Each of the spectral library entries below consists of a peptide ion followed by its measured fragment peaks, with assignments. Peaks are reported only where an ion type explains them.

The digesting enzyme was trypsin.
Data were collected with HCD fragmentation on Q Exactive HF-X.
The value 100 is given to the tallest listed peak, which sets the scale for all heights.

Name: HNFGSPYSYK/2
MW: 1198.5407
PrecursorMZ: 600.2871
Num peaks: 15
110.073 100 imm. H
129.104 37 y1-H2O+
130.088 19 y1-NH3+
136.078 12 imm. Y
147.115 36 y1+
235.086 7 b2-NH3+
252.113 24 b2+
310.181 9 y2+
381.171 6 b3-H2O+
397.213 14 y3+
543.243 4 b5+
657.332 10 y5+
801.394 7 y7+
948.460 15 y8+
1062.503 17 y9+
Estimated probability: 99%

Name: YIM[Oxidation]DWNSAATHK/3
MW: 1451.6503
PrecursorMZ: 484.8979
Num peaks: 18
110.073 38 imm. H
129.104 37 y1-H2O+
130.088 17 y1-NH3+
136.078 100 imm. Y
147.115 35 y1+
159.094 11 imm. W
249.163 38 a2+
266.165 6 y2-H2O+
277.157 9 b2+
284.174 11 y2+
385.222 9 y3+
438.253 6 y4-H2O+
456.263 20 y4+
527.303 10 y5+
588.769 4 y10++
614.336 15 y6+
711.353 5 y7-NH3+
728.379 9 y7+
Estimated probability: 99%

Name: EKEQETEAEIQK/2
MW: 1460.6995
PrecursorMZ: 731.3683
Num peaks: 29
129.104 80 y1-H2O+
130.088 17 y1-NH3+
147.115 43 y1+
240.138 100 b2-H2O+
257.165 19 y2-H2O+
258.148 49 b2+
275.175 40 y2+
369.184 32 b3-H2O+
387.196 27 b3+
388.262 29 y3+
497.250 9 b4-H2O+
515.256 10 b4+
517.307 20 y4+
588.347 25 y5+
666.851 22 y11++
717.385 17 y6+
722.365 93 precursor-H2O++
727.340 8 b6-H2O+
818.439 34 y7+
945.440 9 b8+
947.486 31 y8+
1056.473 13 b9-H2O+
1058.515 14 y9-NH3+
1074.484 14 b9+
1075.541 35 y9+
1169.549 11 b10-H2O+
1187.552 21 b10+
1204.595 58 y10+
1315.603 10 b11+
Estimated probability: 99%